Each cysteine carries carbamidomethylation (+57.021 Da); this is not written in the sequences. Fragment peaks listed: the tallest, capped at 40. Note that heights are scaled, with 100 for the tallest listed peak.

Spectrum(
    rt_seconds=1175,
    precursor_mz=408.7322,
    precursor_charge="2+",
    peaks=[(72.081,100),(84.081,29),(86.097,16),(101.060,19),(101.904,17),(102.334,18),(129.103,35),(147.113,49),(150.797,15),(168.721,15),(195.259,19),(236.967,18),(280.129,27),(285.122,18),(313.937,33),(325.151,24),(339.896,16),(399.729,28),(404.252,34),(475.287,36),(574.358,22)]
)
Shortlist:
- QNVASAVK	very strong, 99%
PTMs: none | Formula: C34H61N11O12 | Theoretical neutral mass: 815.4501 Da | Error: -0.3 ppm | Intensity explained: 61% | Cleavages seen: 4 of 7 | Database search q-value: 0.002 | Protein match: beta-N-acetylhexosaminidase (BATR1942_19470, A0ABM5M3L6) | Precursor neutral mass: 815.450 Da | Order taken from the database: Q1-N2, S5-V7
Identified fragments: imm(V) = 72.081; imm(K-NH3) = 84.081; y1-H2O+ = 129.103; y1+ = 147.113; b3-NH3+ = 325.151; prec-H2O++ = 399.729; y4+ = 404.252; y5+ = 475.287; y6+ = 574.358

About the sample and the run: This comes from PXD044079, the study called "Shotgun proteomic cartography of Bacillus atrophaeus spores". Source organism: Bacillus atrophaeus ATCC 9372. Experimental condition: strain: ATCC 9372; material: spores; extract: SDS-PAGE single band, trypsin digest. Protease used: trypsin. Which instrument? Q Exactive HF.